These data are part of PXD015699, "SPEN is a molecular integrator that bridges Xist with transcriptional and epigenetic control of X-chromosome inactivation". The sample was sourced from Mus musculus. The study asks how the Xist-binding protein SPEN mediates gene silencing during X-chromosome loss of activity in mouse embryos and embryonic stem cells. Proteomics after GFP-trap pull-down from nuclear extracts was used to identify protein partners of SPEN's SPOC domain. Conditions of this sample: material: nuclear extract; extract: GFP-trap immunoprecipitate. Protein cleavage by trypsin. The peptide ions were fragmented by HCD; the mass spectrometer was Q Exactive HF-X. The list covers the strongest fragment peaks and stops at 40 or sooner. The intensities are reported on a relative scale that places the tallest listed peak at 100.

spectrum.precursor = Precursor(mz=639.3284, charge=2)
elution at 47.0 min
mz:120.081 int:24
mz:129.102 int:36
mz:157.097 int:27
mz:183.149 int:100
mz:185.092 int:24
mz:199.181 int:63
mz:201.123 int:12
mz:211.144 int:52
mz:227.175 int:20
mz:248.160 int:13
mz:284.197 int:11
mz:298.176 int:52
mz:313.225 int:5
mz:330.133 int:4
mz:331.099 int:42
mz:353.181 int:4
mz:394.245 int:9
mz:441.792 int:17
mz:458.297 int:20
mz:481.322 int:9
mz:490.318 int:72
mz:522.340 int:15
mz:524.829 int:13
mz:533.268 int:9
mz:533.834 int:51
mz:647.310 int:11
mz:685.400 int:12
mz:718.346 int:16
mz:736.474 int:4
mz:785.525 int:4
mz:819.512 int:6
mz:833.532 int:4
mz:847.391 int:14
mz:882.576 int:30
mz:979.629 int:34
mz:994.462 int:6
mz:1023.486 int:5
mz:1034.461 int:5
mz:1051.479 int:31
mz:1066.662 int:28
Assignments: 533.268 is y6; 647.310 is y7; 718.346 is y8; 847.391 is y9; 994.462 is y10; 1051.479 is y11; 227.175 is b2; 284.197 is b3; 129.102 is y1-H2O; 1034.461 is y11-NH3; 199.181 is a2; 120.081 is immonium F
Leading candidate: LLGFEANGANGSK (99%)
Chemical formula: C55H88N16O19
Theoretical neutral mass: 1276.6412 Da
Mass error: +0.8 ppm
Explained intensity: 27%
Protein: Interferon regulatory factor 2-binding protein 2 (Irf2bp2, E9Q1P8)
Location: 319-331
Measured neutral mass: 1276.642 Da
Order taken from the database: G8-K13